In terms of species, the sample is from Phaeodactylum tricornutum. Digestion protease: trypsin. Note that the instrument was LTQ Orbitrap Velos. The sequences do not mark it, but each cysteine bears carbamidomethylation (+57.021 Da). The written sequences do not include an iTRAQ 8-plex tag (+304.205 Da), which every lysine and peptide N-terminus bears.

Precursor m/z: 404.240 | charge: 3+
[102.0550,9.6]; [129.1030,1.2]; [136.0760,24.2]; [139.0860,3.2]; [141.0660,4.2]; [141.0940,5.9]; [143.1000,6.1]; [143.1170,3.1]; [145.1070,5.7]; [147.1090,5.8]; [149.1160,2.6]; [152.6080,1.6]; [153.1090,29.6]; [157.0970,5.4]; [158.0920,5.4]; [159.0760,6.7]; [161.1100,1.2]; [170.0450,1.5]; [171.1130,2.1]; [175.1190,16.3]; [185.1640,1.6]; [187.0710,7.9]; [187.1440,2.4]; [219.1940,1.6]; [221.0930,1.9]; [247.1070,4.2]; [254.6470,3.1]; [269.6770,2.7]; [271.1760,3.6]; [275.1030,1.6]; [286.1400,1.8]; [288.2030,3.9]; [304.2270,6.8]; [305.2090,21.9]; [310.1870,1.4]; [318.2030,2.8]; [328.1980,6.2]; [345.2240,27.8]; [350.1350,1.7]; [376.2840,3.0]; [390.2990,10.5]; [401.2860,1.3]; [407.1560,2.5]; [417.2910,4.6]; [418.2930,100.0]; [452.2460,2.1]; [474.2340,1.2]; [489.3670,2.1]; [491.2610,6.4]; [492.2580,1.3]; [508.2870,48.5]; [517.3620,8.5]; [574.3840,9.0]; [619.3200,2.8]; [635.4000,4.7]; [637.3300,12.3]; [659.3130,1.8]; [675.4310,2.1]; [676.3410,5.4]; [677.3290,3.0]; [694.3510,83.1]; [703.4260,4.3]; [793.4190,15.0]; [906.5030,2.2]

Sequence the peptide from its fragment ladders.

The precursor ion (m/z 404.240, charge 3+) has a neutral mass of 1209.698 Da.

For the y series, read from the C-terminus and start from water plus a proton (19.018):
y1 175.1190: +156.1012 = R
y2 288.2030: +113.0840 = L/I
y3 345.2240: +57.0210 = G
y4 508.2870: +163.0630 = Y
y5 637.3300: +129.0430 = E
y6 694.3510: +57.0210 = G
y7 793.4190: +99.0680 = V
Remainder from the last y ion to MH+: 417.29 = L/I with the terminal +304.21

For the b series, read from the N-terminus and start from a proton (1.007):
b1 418.2930: +417.2857 = L/I with the terminal +304.21
b2 517.3620: +99.0690 = V
b3 574.3840: +57.0220 = G
b4 703.4260: +129.0420 = E

The peptide LVGEYGLR is the match, with a theoretical mass of 1209.702 Da. Note that the steps do not separate L from I.

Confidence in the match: 99%
Peak labels: immonium E = 102.06, VG-CO internal = 129.10, immonium Y = 136.08, GL-CO internal = 143.12, VG internal = 157.10, y1-NH3 = 158.09, GE-CO internal = 159.08, GL internal = 171.11, y1 = 175.12, GE internal = 187.07, YG internal = 221.09, y4²⁺ = 254.65, y2-NH3 = 271.18, VGE internal = 286.14, y2 = 288.20, y3-NH3 = 328.20, y3 = 345.22, GEY internal = 350.14, a1 = 390.30, GEYG internal = 407.16, b1 = 418.29, a2 = 489.37, y4-NH3 = 491.26, y4 = 508.29, b2 = 517.36, b3 = 574.38, y5-H2O = 619.32, y5 = 637.33, a4 = 675.43, y6-H2O = 676.34, y6-NH3 = 677.33, y6 = 694.35, b4 = 703.43, y7 = 793.42